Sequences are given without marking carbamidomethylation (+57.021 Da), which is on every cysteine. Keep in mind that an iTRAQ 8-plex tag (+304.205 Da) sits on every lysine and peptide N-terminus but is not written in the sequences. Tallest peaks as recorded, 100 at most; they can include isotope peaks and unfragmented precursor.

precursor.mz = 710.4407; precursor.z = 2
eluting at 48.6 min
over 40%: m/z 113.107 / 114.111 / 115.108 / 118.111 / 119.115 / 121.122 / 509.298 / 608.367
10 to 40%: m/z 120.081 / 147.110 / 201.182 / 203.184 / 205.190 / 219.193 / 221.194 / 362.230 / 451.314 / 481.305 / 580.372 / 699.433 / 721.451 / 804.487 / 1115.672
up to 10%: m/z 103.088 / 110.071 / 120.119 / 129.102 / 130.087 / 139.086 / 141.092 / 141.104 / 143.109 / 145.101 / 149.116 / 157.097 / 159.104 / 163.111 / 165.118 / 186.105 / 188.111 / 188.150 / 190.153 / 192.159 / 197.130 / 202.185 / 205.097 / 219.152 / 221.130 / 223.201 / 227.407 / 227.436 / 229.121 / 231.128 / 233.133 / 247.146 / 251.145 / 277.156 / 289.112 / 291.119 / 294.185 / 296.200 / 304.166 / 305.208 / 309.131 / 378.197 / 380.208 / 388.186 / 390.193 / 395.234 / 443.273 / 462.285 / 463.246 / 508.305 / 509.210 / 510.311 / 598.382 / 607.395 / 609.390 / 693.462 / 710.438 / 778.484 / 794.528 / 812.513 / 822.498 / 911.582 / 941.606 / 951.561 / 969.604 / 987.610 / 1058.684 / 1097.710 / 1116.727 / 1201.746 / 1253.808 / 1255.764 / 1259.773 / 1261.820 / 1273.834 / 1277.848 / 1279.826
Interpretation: GFVLTFK (0.99)
PTMs: only the fixed ones; Molecular formula: C55[13C]14H110N14[15N]2O15; Error: -5.5 ppm; Cleavages seen: 6 of 6; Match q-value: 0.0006; Protein match: Dolichyl-diphosphooligosaccharide--protein glycosyltransferase 48 kDa subunit (DDOST, A0A8C2QYS7); Residues: 95-101; Protein's organism: Capra hircus; Order taken from the database: none
Fragment assignments:
mz,ion
121.122,reporter
119.115,reporter
114.111,reporter
113.107,reporter
118.111,reporter
115.108,reporter
509.298,b2
608.367,b3
362.230,b1
481.305,a2
451.314,y1
721.451,b4
580.372,a3
804.487,b5-H2O
699.433,y3
598.382,y2
305.208,intact tag
710.438,parent^2
822.498,b5
812.513,y4
911.582,y5
951.561,b6-H2O
120.119,reporter

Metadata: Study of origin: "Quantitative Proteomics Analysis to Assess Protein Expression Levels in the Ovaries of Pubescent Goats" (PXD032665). The sample is from Capra hircus. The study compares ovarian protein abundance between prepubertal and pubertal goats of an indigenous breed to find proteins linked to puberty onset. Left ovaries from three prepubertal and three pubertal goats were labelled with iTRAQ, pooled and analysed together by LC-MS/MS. Sample details: strain: Anhui white goat; material: ovary; itraq mix: prepubertal and pubertal ovaries. The digesting enzyme was trypsin. Mass spectrometer: Q Exactive HF.